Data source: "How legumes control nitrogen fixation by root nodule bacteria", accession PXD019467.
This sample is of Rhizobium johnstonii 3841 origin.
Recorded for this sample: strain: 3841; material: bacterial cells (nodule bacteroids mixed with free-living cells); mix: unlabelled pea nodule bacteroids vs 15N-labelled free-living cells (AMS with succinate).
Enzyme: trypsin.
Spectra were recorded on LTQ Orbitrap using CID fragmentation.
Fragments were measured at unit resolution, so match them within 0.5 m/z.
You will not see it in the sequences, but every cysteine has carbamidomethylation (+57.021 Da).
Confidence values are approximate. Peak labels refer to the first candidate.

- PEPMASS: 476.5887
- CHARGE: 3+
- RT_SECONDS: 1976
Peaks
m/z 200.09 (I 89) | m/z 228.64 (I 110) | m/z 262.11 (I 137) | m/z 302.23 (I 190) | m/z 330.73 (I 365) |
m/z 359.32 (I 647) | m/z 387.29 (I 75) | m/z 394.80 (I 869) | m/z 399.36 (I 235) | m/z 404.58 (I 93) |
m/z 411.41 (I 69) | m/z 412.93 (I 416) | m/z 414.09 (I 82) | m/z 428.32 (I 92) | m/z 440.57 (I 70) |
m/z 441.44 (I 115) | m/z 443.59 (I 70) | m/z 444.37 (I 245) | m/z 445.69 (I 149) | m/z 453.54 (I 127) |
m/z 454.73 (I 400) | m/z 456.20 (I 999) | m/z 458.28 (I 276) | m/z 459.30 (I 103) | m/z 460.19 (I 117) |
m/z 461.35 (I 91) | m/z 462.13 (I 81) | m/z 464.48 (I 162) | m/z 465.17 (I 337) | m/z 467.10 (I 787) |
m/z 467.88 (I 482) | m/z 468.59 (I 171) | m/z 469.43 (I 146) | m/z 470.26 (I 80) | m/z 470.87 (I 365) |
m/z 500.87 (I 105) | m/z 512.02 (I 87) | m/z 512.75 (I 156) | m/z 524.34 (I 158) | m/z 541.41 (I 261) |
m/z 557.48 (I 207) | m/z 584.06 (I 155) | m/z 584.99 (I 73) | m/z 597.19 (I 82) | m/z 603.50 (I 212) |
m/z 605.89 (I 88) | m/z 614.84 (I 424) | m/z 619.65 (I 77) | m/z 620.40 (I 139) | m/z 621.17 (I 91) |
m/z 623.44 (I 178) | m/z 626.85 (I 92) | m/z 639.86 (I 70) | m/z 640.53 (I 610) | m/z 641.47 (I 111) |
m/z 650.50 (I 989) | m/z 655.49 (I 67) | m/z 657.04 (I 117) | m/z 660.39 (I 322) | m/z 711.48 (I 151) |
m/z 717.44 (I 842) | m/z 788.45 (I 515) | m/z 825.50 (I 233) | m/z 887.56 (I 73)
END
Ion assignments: b(2) or y(3)^2 = 200.09 | y(2) = 262.11 | y(5)^2 = 302.23 | y(6)^2 = 330.73 | y(7)^2 = 359.32 | y(8)^2 = 394.80 | y(3) = 399.36 | b(4)-NH3 = 411.41 | b(4) = 428.32 | y(9)^2 = 444.37 | y(4) = 456.20 | parent-H2O^3 = 470.87 | y(10)^2 = 500.87 | b(5)-NH3 = 524.34 | b(5) = 541.41 | y(11)^2 = 557.48 | b(12)^2 = 584.06 | y(5) = 603.50 | y(12)^2 = 614.84 | b(6)-NH3 = 623.44 | b(6) = 640.53 | b(6) 13C = 641.47 | y(13)^2 = 650.50 | y(6) = 660.39 | b(7) = 711.48 | y(7) = 717.44 | y(8) = 788.45 | b(9) = 825.50 | y(9) = 887.56
Leading candidate: KADLLVAGGFGHSR
Chance of being right: 90%
PTMs: none; Calculated monoisotopic mass: 1426.7681 Da; Error: -16.7 ppm; Share of listed intensity explained: 63%; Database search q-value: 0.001; Species: Rhizobium johnstonii; Order not shown by the fragments: S13-R14